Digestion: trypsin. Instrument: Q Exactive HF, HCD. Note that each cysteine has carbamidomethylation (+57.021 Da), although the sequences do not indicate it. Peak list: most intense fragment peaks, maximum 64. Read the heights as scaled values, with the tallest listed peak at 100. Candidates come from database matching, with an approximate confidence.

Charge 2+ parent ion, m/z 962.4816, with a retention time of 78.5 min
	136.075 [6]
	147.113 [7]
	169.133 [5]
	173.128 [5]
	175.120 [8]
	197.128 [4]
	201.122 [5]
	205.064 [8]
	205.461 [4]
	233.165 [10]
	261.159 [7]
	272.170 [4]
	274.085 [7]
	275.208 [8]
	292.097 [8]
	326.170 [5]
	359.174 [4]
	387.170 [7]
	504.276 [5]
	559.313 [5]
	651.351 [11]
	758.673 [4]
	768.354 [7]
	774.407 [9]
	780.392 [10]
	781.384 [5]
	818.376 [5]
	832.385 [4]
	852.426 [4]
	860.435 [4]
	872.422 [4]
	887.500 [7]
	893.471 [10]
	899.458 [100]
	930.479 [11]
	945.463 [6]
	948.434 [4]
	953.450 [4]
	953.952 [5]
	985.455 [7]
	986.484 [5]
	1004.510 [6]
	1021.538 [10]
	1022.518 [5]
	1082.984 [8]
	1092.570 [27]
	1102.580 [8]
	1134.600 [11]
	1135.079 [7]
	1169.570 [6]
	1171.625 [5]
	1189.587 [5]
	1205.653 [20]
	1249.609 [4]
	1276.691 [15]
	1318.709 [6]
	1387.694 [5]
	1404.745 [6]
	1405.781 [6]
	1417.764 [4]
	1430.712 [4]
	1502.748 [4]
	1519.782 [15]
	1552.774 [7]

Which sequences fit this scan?
GM[Oxidation]SIDQALAQLEFNDKK (99%)

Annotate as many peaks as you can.
* 147.113 = y1+
* 205.064 = b2+
* 274.085 = b3-H2O+
* 275.208 = y2+
* 292.097 = b3+
* 387.170 = b4-H2O+
* 504.276 = y4+
* 651.351 = y5+
* 780.392 = y6+
* 832.385 = b8+
* 860.435 = y15++
* 893.471 = y7+
* 930.479 = prec-CH4SO++
* 953.952 = prec-NH3++
* 1004.510 = y8-NH3+
* 1021.538 = y8+
* 1092.570 = y9+
* 1205.653 = y10+
* 1276.691 = y11+
* 1404.745 = y12+
* 1502.748 = y13-NH3+
* 1519.782 = y13+

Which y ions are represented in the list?
y1, y2, y4, y5, y6, y7, y8, y9, y10, y11, y12, y13 and y15.

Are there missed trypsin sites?
Yes; the enzyme missed 1, after K16.

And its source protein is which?
Large ribosomal subunit protein uL22m (MRPL22, Q9NWU5), residues 90 to 106.

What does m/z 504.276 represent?
m/z 504.276 is assigned as y4+, that is, the last 4 residues (NDKK), charge 1+.